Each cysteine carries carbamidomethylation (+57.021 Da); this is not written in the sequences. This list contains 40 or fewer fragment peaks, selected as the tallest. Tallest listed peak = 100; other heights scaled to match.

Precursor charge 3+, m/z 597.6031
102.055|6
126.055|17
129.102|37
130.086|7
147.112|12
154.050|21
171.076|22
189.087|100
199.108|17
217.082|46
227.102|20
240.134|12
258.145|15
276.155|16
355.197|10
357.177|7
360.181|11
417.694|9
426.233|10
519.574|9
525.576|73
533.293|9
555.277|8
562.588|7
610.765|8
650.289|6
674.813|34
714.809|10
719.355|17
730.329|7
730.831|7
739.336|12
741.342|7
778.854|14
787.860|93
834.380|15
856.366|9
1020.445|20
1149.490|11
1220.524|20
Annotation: 147.112 -> y1 +K, 276.155 -> y2 +E, 533.293 -> y4 +KE, 719.355 -> y6 +GE, 360.181 -> y6++, 834.380 -> y7 +D, 417.694 -> y7++, 1020.445 -> y9 +GE, 1149.490 -> y10 +E, 1220.524 -> y11 +A, 610.765 -> y11++, 674.813 -> y12++ +K, 739.336 -> y13++ +E, 787.860 -> y14++ +P, 525.576 -> y14+++, 217.082 -> b2 +SE, 129.102 -> y1-H2O, 130.086 -> y1-NH3, 258.145 -> y2-H2O, 730.329 -> y13-H2O++, 778.854 -> y14-H2O++, 189.087 -> a2, 199.108 -> EP-CO internal, 227.102 -> EP internal, 355.197 -> PEK internal, 426.233 -> PEKA internal, 555.277 -> PEKAE internal, 102.055 -> immonium E, 730.831 -> y13-H2O++ iso1
Top candidate: SEPEKAEGEDGEKEEK
Confidence: very high
Modifications: none | Precursor error: +1.2 ppm | Share of listed intensity explained: 84% | Bonds covered: 11 of 15 | Source protein: Ryanodine receptor 2 (RYR2, Q92736) | Protein positions: 4437-4452 | Residues the ladder does not order: S1-E2, G8-E9, G11-E12, K13-E14

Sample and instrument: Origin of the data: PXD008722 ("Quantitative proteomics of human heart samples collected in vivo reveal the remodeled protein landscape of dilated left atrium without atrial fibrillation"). The analysed material came from Homo sapiens. Sample conditions: material: right atrium biopsy; clinical group: mitral valve regurgitation; fraction: 1. Proteins were subjected to digestion with trypsin. Acquisition: HCD on Q Exactive.